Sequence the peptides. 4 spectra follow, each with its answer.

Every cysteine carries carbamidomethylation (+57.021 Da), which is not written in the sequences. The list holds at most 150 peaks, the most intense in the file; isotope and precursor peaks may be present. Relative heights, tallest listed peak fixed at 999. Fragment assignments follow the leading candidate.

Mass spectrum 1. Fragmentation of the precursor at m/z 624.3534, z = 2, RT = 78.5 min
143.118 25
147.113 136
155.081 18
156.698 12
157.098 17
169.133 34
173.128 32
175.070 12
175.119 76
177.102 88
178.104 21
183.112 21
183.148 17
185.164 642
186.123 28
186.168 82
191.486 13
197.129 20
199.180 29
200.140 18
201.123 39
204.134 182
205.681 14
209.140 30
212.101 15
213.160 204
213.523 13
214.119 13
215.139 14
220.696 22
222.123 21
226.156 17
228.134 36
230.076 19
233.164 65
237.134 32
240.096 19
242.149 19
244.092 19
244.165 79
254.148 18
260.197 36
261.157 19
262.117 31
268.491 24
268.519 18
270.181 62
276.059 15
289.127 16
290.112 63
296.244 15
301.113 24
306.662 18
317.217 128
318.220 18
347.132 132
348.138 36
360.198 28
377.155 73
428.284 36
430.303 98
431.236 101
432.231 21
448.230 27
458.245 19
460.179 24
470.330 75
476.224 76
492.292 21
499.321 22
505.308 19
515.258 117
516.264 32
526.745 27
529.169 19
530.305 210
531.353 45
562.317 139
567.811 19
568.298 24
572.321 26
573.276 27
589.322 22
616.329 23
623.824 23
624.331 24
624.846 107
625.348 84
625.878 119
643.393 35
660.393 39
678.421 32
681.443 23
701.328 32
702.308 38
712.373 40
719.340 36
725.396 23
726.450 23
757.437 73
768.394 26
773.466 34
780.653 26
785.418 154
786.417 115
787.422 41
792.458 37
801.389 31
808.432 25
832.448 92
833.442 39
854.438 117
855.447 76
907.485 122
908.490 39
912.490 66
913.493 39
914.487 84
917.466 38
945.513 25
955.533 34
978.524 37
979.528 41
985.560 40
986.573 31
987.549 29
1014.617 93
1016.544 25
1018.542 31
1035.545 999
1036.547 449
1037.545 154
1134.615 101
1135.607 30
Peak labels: {"147.113": "y1 +K", "204.134": "y2 +G", "317.217": "y3 +L", "430.303": "y4 +L", "531.353": "y5 +T", "678.421": "y6 +F", "792.458": "y7 +N", "907.485": "y8 +D", "978.524": "y9 +A", "1035.545": "y10 +G", "1134.615": "y11 +V", "567.811": "y11^2", "213.160": "b2 +LV", "270.181": "b3 +G", "186.123": "y2-18", "185.164": "a2", "157.098": "internal VG", "197.129": "internal TL-18", "215.139": "internal TL", "228.134": "internal VGA", "230.076": "internal DN", "244.092": "internal GAD", "262.117": "internal NF", "301.113": "internal ADN", "186.168": "a2 iso1", "318.220": "y3 iso1", "908.490": "y8 iso1", "979.528": "y9 iso1", "1036.547": "y10 iso1", "1037.545": "y10 iso2"}
Best match: LVGADNFTLLGK [firm, 99%]
PTMs: none
Chemical formula: C57H94N14O17
Protein's organism: Homo sapiens
Precursor neutral mass: 1246.692 Da

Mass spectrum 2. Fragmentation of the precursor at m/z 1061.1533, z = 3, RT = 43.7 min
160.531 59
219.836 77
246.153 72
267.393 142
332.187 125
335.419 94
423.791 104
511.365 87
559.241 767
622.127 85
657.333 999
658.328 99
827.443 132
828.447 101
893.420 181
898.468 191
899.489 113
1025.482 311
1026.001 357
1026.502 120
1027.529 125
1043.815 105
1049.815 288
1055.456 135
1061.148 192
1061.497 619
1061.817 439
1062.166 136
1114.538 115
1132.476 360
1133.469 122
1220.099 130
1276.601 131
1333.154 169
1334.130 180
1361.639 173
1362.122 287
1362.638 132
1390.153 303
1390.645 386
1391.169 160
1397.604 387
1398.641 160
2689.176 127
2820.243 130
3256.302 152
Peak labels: {"246.153": "y2 +AR", "657.333": "y6", "827.443": "y8 +GL", "898.468": "y9 +A", "1027.529": "y10 +E", "1114.538": "y11 +S", "1025.482": "y20^2", "1333.154": "y28^2", "1361.639": "y29^2 +G", "1390.153": "y30^2 +G", "1132.476": "b16", "1397.604": "b19 +PPA", "1061.148": "parent^3", "828.447": "y8 iso1", "1133.469": "b16 iso1", "1390.645": "y30^2 iso1"}
Best match: SGGGGSGGGGGGGSSRPPAPQENTTSEAGLPQGEAR [good, 90%]
PTMs: none
Chemical formula: C125H201N45O53
Protein's organism: Homo sapiens
Precursor neutral mass: 3180.438 Da

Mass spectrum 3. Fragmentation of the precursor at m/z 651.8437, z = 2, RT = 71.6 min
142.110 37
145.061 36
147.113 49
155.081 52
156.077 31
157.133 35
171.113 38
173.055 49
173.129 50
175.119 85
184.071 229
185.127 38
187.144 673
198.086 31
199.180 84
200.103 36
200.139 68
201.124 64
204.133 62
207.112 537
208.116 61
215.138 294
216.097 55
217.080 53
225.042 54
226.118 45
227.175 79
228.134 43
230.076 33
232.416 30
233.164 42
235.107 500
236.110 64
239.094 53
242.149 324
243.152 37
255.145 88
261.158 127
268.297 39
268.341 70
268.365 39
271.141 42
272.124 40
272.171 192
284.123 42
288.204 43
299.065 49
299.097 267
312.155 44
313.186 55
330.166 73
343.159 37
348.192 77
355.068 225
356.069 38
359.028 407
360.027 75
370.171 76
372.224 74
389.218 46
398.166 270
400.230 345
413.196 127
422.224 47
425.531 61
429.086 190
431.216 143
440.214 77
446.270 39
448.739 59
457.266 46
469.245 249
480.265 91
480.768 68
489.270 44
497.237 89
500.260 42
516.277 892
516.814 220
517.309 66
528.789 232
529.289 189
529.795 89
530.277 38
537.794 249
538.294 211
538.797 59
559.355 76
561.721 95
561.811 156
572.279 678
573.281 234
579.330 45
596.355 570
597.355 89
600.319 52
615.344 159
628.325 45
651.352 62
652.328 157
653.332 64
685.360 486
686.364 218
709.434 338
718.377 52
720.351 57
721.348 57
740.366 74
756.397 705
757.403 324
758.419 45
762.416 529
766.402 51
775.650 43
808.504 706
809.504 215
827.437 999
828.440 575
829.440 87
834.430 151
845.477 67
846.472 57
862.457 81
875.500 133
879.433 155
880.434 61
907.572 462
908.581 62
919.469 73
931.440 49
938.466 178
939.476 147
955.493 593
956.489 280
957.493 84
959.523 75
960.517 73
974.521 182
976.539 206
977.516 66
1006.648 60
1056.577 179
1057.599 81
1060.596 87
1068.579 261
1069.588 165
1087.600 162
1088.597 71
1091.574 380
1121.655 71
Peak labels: {"175.119": "y1 +R", "272.171": "y2 +P", "400.230": "y3 +Q", "572.279": "y5 +GD", "685.360": "y6 +L", "756.397": "y7 +A", "827.437": "y8 +A", "955.493": "y9 +Q", "1068.579": "y10 +I", "235.107": "b2 +SF", "348.192": "b3 +I", "255.145": "y2-17", "938.466": "y9-17", "469.245": "y9-18^2", "600.319": "b6-18", "207.112": "a2", "242.149": "internal ALG", "271.141": "internal QAA", "313.186": "internal IQA", "389.218": "internal FIQ", "398.166": "internal GDQP", "208.116": "a2 iso1", "236.110": "b2 iso1", "243.152": "internal ALG iso1", "573.281": "y5 iso1", "686.364": "y6 iso1", "757.403": "y7 iso1", "828.440": "y8 iso1", "829.440": "y8 iso2", "939.476": "y9-17 iso1", "956.489": "y9 iso1", "957.493": "y9 iso2", "1069.588": "y10 iso1"}
Best match: SFIQAALGDQPR [firm, 99%]
PTMs: none
Chemical formula: C57H91N17O18
Protein's organism: Homo sapiens
Precursor neutral mass: 1301.673 Da

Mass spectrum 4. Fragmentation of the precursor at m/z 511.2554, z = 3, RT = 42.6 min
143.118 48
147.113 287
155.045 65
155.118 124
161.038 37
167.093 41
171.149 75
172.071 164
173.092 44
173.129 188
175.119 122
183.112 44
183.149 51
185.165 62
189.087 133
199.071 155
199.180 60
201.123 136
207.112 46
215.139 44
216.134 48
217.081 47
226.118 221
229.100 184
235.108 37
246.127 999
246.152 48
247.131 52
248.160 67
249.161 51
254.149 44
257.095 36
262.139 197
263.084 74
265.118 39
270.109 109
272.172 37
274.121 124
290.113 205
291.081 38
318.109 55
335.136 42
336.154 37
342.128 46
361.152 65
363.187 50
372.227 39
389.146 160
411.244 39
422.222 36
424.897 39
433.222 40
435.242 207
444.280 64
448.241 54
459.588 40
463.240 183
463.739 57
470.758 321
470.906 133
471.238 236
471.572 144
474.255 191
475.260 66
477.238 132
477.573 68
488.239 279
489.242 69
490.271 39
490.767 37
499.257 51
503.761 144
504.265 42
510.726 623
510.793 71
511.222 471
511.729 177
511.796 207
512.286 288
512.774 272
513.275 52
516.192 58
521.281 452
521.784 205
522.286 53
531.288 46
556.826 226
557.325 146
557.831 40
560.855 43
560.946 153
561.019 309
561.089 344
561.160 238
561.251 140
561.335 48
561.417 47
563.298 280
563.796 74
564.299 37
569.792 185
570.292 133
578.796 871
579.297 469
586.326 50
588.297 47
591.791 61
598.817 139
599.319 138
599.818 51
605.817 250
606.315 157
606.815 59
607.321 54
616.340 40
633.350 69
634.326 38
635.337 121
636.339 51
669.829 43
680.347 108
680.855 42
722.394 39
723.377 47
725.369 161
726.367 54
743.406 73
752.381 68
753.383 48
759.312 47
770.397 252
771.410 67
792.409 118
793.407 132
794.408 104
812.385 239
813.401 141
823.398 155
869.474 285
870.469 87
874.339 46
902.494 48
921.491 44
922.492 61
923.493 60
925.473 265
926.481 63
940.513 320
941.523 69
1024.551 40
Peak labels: {"147.113": "y1 +K", "248.160": "y2 +T", "474.255": "y4 +PE", "588.297": "y5 +N", "812.385": "y7 +SH", "925.473": "y8 +I", "463.240": "y8^2", "563.298": "y10^2 +TV", "598.817": "y11^2 +A", "680.347": "y12^2 +Y", "172.071": "b2 +GN", "335.136": "b3 +Y", "155.045": "b2-17", "318.109": "b3-17", "389.146": "b4-17", "463.739": "y8^2 iso1", "475.260": "y4 iso1", "563.796": "y10^2 iso1", "564.299": "y10^2 iso2", "599.319": "y11^2 iso1", "599.818": "y11^2 iso2", "680.855": "y12^2 iso1", "926.481": "y8 iso1"}
Best match: GNYATVISHNPETK picked at isotope +1 [good, 90%]
PTMs: none
Chemical formula: C66H103N19O23
Protein's organism: Homo sapiens
Precursor neutral mass: 1530.744 Da (M+1 peak)

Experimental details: The biological material was derived from Homo sapiens. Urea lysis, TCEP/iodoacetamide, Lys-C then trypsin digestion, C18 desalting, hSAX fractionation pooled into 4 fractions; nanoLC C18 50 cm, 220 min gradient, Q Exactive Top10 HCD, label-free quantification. Fragmented using HCD.